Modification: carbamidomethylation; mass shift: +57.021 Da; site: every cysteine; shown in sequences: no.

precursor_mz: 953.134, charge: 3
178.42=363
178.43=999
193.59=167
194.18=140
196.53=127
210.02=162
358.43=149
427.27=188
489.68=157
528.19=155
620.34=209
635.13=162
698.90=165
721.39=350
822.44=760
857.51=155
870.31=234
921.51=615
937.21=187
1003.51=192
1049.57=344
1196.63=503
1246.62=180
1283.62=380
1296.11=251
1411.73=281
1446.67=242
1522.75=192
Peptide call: AQKVVTFCDYAYNTFQVTTGGM(ox)VLK
Reliability: very likely, 90%
Elemental formula: C128H197N31O39S2
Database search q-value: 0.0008
Explained peaks: 822.44 y(8)+, 921.51 y(9)+, 1196.63 y(11)+, 1283.62 b(11)+, 721.39 y(7)+, 1049.57 y(10)+, 1411.73 y(13)+, 1446.67 b(12)+, 620.34 y(6)+, 427.27 b(4)+, 857.51 y(9)-CH4SO+

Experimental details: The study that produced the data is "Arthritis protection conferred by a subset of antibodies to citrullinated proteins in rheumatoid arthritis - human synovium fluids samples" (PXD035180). In terms of species, the sample is from Homo sapiens. Recorded for this sample: material: synovial fluid, immunoprecipitated; clinical group: rheumatoid arthritis. Cleaved with trypsin. Instrument: Orbitrap Fusion Lumos (fragmentation by HCD).